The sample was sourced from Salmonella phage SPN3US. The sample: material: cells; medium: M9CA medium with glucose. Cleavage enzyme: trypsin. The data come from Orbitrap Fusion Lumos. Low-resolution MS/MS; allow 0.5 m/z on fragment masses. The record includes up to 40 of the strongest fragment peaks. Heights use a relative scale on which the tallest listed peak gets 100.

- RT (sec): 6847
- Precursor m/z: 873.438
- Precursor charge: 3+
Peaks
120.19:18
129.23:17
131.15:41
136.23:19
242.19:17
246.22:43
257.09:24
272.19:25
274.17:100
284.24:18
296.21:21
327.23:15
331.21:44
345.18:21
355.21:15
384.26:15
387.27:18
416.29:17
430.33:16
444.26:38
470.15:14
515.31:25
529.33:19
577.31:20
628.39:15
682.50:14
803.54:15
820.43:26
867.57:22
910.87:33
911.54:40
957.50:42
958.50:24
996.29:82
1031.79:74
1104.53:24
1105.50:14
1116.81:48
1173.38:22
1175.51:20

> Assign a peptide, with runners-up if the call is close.
- LC[Carbamidomethyl]LGLAGISQELSTAFHNEFSAPR | high

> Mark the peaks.
272.19 (y2), 430.33 (y4), 577.31 (y5), 820.43 (y7), 957.50 (y8), 1104.53 (y9), 1175.51 (y10), 682.50 (y12^2), 803.54 (y14^2), 910.87 (y16^2), 996.29 (y18^2), 1031.79 (y19^2), 1116.81 (y21^2), 1173.38 (y22^2), 274.17 (b2), 387.27 (b3), 444.26 (b4), 628.39 (b6), 246.22 (a2), 416.29 (a4), 529.33 (a5), 120.19 (imm. F), 958.50 (y8 13C), 1105.50 (y9 13C)

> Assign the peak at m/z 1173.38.
The m/z 1173.38 peak is y22^2, meaning the last 22 residues (LGLAGISQELSTAFHNEFSAPR), charge 2+.

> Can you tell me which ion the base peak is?
m/z: 274.17 | Ion: b2 | Description: the first 2 residues (LC), charge 1+

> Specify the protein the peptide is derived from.
Uncharacterized protein (SPN3US_0217, G5DEW0), residues 11 to 34.

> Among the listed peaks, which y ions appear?
y2, y4, y5, y7, y8, y9, y10, y12, y14, y16, y18, y19, y21 and y22.